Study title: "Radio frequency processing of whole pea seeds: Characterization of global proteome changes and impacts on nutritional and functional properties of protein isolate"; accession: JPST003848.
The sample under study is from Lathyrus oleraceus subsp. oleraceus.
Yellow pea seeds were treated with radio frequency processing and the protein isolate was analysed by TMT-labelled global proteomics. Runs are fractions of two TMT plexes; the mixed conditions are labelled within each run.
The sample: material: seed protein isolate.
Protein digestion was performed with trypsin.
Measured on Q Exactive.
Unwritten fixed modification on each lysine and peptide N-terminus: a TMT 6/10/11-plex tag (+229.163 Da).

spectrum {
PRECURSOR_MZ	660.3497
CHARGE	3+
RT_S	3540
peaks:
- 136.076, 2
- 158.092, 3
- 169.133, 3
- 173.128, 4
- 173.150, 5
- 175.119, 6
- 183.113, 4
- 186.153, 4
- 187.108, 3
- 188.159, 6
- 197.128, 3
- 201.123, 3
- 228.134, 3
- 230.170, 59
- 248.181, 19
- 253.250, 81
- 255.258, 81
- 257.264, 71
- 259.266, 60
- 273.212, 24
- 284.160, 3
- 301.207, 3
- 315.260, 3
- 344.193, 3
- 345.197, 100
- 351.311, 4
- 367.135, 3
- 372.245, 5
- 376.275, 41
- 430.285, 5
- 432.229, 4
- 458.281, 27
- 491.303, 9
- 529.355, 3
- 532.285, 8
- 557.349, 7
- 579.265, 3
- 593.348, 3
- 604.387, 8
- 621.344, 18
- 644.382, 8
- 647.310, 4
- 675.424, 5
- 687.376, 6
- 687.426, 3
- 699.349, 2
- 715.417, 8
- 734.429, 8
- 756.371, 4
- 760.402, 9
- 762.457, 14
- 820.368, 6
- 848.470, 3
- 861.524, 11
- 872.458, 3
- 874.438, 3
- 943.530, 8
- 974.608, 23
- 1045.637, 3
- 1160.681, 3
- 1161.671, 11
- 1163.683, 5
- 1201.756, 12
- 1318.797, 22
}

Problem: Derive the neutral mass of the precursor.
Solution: 1978.027 Da [(m/z − 1.00728) × 3].

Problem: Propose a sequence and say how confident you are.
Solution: DLYINSAVQVDVSGNR
Estimated confidence: very strong

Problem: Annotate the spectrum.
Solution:
136.08: imm. Y
158.09: y1-NH3+
175.12: y1+
230.17: tag ion
345.20: b1+
430.29: a2+
458.28: b2+
532.29: y5+
593.35: a3+
621.34: b3+
647.31: y6+
734.43: b4+
848.47: b5+
874.44: y8+

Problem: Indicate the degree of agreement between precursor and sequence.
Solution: m/z calculated: 660.3514. Resulting error: -2.5 ppm.

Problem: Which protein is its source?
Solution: 40S ribosomal protein S7 (KIW84_011020, A0A9D4YMG3, Pisum sativum), residues 63 to 78; number of other genes with the same peptide: 1.